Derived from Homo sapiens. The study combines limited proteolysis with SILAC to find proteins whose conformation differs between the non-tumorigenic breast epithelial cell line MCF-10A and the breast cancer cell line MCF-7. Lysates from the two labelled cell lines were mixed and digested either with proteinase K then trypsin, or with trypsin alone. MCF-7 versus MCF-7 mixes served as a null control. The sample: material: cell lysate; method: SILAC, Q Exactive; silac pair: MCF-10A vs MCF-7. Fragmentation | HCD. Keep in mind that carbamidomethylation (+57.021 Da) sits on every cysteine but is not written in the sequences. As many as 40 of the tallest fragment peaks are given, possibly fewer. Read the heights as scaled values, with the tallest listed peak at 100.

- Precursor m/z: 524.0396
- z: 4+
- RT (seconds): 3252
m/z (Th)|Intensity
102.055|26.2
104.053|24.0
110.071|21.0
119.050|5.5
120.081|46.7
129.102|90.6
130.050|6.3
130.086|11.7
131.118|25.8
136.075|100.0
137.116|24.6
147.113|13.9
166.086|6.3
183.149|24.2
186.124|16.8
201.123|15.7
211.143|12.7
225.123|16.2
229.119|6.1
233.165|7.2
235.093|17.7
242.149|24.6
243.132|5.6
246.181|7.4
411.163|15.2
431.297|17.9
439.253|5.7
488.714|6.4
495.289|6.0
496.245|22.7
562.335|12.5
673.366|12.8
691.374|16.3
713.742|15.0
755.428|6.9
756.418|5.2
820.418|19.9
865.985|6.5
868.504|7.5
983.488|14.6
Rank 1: LQSTKPIIDLYEEMGKVK with an M+1 precursor
Estimated probability: 90%
PTMs: none; Elemental formula: C94H158N22O29S; Calculated mass: 2091.1286 Da; Intensity explained: 55%; Bond coverage: 8 of 17; Measured neutral mass: 2092.129 Da (M+1 peak)
Fragment annotation:
Imm-Y: 136.075
y1-H2O: 129.102
Imm-E: 102.055
b2: 242.149
Imm-M: 104.053
y7: 820.418
y4: 431.297
y6: 691.374
b2-NH3: 225.123
y8: 983.488
y1: 147.113
y6-H2O: 673.366
y5: 562.335
y1-NH3: 130.086
y2: 246.181
int PIID: 439.253